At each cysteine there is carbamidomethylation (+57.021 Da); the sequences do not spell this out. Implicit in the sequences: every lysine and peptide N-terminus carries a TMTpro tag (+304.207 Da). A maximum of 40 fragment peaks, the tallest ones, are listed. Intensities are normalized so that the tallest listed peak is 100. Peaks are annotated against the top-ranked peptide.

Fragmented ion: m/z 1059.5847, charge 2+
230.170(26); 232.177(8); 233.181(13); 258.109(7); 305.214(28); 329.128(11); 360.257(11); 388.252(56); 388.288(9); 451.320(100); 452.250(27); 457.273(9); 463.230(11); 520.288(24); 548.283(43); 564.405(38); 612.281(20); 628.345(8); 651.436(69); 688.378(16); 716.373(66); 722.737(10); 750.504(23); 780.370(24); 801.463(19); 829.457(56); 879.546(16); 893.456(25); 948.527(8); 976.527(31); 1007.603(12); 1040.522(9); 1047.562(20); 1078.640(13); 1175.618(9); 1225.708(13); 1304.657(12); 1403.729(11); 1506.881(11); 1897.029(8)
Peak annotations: 451.320 y1; 564.405 y2; 651.436 y3; 750.504 y4; 879.546 y5; 1007.603 y6; 1078.640 y7; 1225.708 y8; 1506.881 y11; 452.250 b1; 612.281 b2; 780.370 b4; 893.456 b5; 1040.522 b6; 548.283 b2-64; 716.373 b4-64; 829.457 b5-64; 976.527 b6-64; 1047.562 b7-64; 1175.618 b8-64; 1304.657 b9-64; 1403.729 b10-64; 258.109 int. QE; 329.128 int. CPA; 628.345 int. PAIFAQ; 305.214 cleaved tag
Top hit: M(ox)CPAIFAQEVSLK
Confidence: confident
Monoisotopic mass: 2117.1510 Da
Precursor mass error: +1.8 ppm
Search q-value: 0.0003
Organism: Rattus norvegicus
Residues whose order the peaks leave open: P3-A4

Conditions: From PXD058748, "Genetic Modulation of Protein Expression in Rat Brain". Origin (species): Rattus norvegicus. The sample: material: whole brain. The peptides come from proteins digested with trypsin. The spectra come from Orbitrap Fusion, and fragmentation was by HCD.